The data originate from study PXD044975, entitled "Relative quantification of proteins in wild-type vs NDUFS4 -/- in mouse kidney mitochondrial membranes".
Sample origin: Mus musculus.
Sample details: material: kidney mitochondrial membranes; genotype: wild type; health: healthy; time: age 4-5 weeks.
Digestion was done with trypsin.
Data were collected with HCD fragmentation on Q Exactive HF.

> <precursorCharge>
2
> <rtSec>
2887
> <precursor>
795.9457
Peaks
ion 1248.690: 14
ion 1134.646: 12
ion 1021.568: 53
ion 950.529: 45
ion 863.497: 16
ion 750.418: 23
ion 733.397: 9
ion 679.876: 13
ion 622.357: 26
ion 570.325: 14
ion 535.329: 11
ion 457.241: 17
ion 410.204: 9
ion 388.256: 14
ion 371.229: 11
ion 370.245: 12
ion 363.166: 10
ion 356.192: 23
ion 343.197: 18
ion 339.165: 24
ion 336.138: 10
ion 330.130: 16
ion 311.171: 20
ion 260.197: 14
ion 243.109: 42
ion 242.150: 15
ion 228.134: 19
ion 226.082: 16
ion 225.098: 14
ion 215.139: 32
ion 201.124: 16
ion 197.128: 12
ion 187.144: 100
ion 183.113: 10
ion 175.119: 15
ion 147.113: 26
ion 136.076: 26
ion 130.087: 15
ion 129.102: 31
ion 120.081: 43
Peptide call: TIQNLASIQSFQIK
How sure: 0.99
Modified residues: none
Precursor error: -0.5 ppm
Intensity explained: 82%
Protein: Glycine N-acyltransferase (Glyat, Q91XE0)
Position in protein: 114-127
Peak labels: F immonium = 120.08, y1-H2O+ = 129.10, y1-NH3+ = 130.09, y1+ = 147.11, internal SI-H2O = 183.11, a2+ = 187.14, b2-H2O+ = 197.13, internal SI = 201.12, b2+ = 215.14, internal NL = 228.13, internal IQ = 242.15, internal QN = 243.11, y2+ = 260.20, b3+ = 343.20, internal IQN = 356.19, internal QSF = 363.17, y3-H2O+ = 370.25, y3-NH3+ = 371.23, y3+ = 388.26, b4+ = 457.24, y4+ = 535.33, b5+ = 570.33, y5+ = 622.36, y12-H2O++ = 679.88, y6+ = 750.42, y7+ = 863.50, y8+ = 950.53, y9+ = 1021.57, y10+ = 1134.65, y11+ = 1248.69